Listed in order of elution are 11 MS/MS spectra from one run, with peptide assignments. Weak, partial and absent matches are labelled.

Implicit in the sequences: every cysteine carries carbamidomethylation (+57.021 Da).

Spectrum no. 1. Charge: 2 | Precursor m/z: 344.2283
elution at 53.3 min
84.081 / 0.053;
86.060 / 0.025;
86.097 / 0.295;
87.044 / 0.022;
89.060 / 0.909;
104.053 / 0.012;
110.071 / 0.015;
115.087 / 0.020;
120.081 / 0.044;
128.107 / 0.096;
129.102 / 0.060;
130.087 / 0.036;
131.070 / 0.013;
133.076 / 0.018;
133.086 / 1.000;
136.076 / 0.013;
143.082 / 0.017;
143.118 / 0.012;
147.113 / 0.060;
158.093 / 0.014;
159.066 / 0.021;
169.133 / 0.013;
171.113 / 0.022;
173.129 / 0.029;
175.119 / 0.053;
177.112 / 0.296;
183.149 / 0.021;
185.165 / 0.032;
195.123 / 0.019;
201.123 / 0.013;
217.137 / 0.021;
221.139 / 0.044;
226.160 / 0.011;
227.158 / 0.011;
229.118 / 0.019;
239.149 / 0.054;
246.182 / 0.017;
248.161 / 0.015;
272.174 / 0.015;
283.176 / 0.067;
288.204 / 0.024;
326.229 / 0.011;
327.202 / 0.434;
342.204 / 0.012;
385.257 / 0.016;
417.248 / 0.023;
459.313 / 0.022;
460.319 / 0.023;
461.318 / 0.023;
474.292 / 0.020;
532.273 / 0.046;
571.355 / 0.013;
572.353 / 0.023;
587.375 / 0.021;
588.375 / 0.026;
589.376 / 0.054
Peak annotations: none made
Leading candidate: unknown

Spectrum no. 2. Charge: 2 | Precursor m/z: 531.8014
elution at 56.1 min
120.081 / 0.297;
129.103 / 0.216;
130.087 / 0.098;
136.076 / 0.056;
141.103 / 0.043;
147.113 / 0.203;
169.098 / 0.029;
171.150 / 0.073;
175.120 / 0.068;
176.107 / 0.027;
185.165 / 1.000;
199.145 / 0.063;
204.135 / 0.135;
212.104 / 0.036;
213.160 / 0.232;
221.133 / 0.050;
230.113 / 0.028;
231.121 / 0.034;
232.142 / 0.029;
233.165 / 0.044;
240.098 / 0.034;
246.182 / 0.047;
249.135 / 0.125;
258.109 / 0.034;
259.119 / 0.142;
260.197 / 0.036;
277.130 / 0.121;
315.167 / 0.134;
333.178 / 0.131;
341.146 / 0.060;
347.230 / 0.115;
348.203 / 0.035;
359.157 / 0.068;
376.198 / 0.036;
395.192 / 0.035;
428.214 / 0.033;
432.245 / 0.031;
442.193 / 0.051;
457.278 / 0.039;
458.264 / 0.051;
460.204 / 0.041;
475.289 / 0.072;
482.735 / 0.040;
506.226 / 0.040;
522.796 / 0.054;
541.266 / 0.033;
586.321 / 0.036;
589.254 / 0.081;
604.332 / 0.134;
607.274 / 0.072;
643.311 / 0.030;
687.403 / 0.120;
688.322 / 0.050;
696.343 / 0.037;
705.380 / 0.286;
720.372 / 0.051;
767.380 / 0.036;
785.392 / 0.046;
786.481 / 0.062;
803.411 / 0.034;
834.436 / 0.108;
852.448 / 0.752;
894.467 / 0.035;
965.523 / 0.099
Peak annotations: none made
Leading candidate: unknown

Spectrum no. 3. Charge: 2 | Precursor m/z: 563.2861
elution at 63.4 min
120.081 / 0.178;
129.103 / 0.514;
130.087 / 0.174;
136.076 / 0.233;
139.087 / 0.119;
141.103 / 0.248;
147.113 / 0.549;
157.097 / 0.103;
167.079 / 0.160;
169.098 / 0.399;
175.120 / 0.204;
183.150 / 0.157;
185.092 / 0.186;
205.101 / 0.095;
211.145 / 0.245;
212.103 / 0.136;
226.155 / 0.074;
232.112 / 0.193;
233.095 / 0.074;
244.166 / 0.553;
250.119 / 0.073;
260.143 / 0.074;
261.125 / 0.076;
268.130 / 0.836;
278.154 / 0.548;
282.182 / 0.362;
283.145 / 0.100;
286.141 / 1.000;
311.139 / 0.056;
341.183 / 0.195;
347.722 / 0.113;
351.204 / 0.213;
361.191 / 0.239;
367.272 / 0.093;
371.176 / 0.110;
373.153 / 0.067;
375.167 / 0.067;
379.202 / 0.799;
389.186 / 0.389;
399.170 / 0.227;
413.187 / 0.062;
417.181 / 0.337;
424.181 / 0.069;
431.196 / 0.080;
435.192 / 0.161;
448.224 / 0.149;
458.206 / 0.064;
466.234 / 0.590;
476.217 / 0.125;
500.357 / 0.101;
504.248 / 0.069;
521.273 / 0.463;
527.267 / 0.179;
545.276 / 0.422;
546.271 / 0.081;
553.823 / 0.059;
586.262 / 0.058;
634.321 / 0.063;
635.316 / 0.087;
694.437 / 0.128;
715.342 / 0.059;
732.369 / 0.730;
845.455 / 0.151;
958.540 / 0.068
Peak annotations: none made
Leading candidate: unknown
Several fragments fit a peptide of similar m/z: APLIPNPNYK [z=2] - y1 147.113, b2 169.098, b3 282.182, y4 521.273, y5 635.316, y6 732.369, y7 845.455, y8 958.540

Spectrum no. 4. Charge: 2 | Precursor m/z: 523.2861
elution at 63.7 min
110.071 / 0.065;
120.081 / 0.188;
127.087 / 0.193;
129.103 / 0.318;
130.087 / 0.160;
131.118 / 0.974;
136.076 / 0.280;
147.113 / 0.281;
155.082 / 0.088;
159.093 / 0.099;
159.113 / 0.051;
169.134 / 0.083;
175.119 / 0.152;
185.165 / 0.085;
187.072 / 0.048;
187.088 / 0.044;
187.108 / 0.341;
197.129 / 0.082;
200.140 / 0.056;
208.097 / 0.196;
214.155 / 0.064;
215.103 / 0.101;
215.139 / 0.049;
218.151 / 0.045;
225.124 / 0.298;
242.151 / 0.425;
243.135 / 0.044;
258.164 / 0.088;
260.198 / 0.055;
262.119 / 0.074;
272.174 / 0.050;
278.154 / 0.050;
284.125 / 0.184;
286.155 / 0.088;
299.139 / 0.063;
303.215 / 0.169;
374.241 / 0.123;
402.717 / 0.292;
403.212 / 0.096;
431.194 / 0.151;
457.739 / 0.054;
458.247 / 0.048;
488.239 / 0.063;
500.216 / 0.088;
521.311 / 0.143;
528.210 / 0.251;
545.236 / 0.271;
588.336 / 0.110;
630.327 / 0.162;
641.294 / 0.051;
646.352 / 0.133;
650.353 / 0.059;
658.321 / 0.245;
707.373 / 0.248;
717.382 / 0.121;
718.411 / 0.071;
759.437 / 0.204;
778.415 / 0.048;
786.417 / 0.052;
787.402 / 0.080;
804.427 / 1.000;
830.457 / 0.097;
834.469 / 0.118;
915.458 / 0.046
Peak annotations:
  120.081 immonium F
  129.103 y1-H2O
  130.087 y1-NH3
  147.113 y1
  214.155 a2
  225.124 b2-NH3
  242.151 b2
  260.198 y2
  284.125 PGE internal
  374.241 y3
  402.717 y7++
  431.194 PGEF internal
  457.739 y8-H2O++
  521.311 y4
  545.236 PGEFN internal
  650.353 y5
  658.321 PGEFNI internal
  707.373 y6
  786.417 y7-H2O
  787.402 y7-NH3
  804.427 y7
  915.458 y8-NH3
Leading candidate: LQPGEFNIK
Assignment confidence: near certain, 99%
Precursor error: -2.6 ppm
Source protein: unspecific monooxygenase (CYP9G3, B1AAB3)
Protein positions: 504-512
Taxon: Bombyx mori
Order taken from the database: L1-Q2

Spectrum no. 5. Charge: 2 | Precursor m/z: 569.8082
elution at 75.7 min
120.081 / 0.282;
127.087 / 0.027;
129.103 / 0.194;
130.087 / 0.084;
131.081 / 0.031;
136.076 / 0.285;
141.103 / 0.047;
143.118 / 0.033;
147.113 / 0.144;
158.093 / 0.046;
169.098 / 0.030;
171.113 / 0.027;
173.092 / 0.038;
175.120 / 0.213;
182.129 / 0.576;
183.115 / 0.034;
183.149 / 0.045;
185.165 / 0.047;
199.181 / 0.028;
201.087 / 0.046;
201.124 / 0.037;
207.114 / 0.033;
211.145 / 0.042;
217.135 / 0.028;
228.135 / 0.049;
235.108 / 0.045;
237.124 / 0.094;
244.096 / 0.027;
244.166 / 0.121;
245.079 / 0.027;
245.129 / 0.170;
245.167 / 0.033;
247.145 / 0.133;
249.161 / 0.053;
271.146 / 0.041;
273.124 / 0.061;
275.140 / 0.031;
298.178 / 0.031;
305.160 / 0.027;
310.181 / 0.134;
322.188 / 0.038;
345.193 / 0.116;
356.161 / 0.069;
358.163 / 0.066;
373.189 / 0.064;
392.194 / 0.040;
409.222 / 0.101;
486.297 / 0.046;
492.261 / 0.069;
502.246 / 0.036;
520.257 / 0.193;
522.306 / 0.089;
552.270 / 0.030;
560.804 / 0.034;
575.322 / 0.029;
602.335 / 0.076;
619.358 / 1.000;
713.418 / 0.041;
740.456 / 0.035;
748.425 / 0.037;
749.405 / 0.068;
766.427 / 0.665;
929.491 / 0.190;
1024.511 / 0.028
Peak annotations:
  120.081 immonium F
  129.103 y1-H2O
  130.087 y1-NH3
  147.113 y1
  217.135 a2
  245.129 b2
  247.145 FV internal
  310.181 y5++
  345.193 a4
  373.189 b4
  492.261 a5
  502.246 b5-H2O
  520.257 b5
  560.804 precursor-H2O++
  602.335 y5-NH3
  619.358 y5
  749.405 y6-NH3
  766.427 y6
Leading candidate: FPGAFVMNKK
Assignment confidence: long shot, 30%
Close rivals: other, likely, 70%

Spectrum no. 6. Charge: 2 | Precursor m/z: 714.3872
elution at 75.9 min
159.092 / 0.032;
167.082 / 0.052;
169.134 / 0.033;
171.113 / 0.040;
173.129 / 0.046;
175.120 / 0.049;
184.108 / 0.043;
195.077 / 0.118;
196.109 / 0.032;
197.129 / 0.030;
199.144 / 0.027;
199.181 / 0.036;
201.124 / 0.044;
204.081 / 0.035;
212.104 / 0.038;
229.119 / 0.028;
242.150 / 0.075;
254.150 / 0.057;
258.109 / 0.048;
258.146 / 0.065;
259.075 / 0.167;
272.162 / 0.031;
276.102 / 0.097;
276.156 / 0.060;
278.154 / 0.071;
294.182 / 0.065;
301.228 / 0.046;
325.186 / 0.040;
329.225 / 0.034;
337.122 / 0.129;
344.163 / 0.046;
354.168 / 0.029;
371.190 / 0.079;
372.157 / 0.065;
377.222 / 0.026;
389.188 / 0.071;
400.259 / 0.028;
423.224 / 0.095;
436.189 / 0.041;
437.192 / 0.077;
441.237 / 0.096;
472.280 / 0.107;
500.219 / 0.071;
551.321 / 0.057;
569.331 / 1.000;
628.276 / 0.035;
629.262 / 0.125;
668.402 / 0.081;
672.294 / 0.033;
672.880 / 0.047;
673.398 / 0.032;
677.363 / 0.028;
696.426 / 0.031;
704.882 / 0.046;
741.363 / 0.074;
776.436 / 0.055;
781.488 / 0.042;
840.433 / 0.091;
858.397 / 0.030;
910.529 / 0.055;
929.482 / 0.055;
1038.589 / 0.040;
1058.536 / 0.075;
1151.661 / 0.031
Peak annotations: none made
Leading candidate: unidentified

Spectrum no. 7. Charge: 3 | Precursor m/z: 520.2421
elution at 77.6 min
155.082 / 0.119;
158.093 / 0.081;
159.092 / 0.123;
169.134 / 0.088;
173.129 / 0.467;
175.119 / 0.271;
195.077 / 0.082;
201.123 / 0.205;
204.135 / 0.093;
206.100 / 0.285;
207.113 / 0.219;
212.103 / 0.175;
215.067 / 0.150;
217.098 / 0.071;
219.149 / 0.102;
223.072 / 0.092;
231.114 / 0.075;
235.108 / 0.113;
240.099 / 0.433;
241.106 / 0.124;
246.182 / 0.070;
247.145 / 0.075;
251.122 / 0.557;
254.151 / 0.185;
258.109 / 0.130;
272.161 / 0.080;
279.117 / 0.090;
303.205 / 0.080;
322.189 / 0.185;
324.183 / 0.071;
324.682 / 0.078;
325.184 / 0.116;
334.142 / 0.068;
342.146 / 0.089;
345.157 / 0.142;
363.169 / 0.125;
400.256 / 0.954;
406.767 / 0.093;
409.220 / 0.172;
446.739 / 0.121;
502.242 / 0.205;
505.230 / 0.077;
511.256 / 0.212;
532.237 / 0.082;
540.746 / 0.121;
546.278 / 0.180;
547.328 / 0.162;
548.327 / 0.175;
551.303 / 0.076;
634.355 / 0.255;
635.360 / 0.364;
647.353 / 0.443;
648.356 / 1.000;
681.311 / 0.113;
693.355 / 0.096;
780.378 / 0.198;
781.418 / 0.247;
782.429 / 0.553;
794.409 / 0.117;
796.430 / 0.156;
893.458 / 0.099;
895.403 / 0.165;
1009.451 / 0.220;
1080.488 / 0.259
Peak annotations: none made
Leading candidate: no peptide assigned

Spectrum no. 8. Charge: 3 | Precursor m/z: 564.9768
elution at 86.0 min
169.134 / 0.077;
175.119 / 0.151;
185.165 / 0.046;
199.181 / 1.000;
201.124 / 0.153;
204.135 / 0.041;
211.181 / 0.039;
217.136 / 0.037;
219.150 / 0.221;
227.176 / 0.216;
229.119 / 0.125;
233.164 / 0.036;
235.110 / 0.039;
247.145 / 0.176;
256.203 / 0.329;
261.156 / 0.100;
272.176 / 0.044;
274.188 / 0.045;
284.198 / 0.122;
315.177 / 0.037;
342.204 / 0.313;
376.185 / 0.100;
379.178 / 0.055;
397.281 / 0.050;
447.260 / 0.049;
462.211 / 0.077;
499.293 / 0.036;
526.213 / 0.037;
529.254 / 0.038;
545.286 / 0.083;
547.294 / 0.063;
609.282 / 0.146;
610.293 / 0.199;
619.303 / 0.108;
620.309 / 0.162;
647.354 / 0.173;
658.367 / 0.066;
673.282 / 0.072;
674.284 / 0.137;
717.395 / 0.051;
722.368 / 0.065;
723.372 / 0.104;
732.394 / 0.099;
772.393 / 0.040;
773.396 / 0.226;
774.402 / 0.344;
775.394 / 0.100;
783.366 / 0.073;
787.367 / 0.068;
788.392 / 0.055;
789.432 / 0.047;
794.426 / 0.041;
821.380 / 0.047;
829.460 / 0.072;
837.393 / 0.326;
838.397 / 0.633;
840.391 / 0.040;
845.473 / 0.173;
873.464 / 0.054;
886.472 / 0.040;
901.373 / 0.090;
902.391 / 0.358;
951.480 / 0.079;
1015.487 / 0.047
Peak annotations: none made
Leading candidate: no confident match

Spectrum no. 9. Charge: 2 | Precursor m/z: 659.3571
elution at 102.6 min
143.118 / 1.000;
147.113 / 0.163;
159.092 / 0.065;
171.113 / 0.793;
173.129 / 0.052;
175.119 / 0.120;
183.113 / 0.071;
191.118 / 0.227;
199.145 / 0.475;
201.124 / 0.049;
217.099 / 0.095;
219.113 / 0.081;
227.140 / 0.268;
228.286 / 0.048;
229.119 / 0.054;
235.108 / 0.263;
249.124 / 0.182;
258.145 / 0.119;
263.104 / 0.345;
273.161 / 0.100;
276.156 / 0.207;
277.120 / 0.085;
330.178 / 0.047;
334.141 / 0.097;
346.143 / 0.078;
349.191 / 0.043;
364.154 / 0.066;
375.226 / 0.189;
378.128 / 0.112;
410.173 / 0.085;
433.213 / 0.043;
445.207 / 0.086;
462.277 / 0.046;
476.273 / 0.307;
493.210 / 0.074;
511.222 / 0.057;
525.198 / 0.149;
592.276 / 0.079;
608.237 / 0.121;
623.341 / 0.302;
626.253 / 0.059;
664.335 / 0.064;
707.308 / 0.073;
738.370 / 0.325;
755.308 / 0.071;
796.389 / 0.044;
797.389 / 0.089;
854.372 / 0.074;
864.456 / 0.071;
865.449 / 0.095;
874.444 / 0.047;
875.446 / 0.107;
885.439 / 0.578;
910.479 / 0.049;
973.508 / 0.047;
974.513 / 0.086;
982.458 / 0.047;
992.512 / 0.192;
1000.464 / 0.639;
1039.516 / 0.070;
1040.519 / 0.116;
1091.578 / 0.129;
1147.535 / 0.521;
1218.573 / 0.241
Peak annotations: none made
Leading candidate: unknown
Several fragments fit a peptide of similar m/z: VAFDFDFTVEK [z=2] - y1 147.113, b2 171.113, y2 276.156, y3 375.226, y4 476.273, y5 623.341, y6 738.370, y7 885.439, y8 1000.464, y9 1147.535, y10 1218.573

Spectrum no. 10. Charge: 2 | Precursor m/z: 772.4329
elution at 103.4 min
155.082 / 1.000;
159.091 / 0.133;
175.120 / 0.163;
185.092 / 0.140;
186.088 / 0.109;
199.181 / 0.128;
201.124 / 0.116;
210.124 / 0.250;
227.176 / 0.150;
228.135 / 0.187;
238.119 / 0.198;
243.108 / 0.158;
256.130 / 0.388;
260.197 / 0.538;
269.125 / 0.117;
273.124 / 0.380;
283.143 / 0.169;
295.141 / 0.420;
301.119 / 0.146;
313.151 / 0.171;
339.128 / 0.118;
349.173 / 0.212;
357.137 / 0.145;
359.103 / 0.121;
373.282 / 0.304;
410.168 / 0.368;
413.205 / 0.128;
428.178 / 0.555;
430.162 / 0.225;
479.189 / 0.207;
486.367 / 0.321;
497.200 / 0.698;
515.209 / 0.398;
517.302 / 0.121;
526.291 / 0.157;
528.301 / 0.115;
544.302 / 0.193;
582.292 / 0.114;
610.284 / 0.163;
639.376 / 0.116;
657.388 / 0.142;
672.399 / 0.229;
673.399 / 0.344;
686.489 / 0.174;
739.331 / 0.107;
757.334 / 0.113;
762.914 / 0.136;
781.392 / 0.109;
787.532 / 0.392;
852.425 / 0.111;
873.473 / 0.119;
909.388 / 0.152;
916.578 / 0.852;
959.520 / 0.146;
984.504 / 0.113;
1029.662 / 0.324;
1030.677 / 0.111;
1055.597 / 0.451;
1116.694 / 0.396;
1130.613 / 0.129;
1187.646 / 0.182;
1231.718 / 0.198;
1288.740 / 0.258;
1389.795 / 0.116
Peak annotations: none made
Leading candidate: no peptide assigned

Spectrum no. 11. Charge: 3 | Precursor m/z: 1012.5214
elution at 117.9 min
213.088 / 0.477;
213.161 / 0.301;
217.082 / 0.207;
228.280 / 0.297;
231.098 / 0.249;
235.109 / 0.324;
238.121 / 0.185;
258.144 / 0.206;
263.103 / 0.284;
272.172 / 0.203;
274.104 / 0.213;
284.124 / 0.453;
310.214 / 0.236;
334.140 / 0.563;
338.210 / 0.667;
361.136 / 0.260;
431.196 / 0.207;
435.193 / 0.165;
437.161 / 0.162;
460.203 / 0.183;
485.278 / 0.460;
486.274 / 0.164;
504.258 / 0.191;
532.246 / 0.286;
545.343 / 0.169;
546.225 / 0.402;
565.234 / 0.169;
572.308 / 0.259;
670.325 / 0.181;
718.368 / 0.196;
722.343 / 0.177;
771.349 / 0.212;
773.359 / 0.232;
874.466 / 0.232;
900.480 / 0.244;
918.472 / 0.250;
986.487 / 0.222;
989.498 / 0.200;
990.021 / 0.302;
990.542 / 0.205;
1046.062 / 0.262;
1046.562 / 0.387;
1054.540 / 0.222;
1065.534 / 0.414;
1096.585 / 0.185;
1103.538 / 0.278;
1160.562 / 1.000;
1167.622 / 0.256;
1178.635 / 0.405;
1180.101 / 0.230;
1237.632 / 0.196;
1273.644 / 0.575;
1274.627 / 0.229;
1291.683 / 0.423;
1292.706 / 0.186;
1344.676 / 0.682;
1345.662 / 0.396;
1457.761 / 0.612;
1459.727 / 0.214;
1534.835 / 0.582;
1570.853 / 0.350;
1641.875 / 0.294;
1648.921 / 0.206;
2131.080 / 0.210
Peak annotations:
  213.088 b2-H2O
  231.098 b2
  258.144 SVA internal
  284.124 b3-H2O
  334.140 AFD internal
  431.196 b4-H2O
  545.343 y4
  546.225 b5-H2O
  874.466 y7
  989.498 y8
  1103.538 y9
  1160.562 y10
  1180.101 y22++
  1273.644 y11
  1344.676 y12
  1457.761 y13
  1570.853 y14
  1641.875 y15
Leading candidate: ETAFDISVASEIMAILALGNDVDDIKER
Assignment confidence: very likely, 90%
Precursor error: +8.4 ppm
Order taken from the database: E1-T2, A3-I6, S7-M13, V22-D24, I25-R28

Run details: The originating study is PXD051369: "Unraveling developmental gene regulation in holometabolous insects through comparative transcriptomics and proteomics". The sample was taken from Bombyx mori. Experimental condition: material: whole animal; time: pupa, day 3 post-pupation; stage: pupa. Proteins were subjected to digestion with trypsin. MS/MS on Orbitrap Exploris 480, fragmentation by HCD.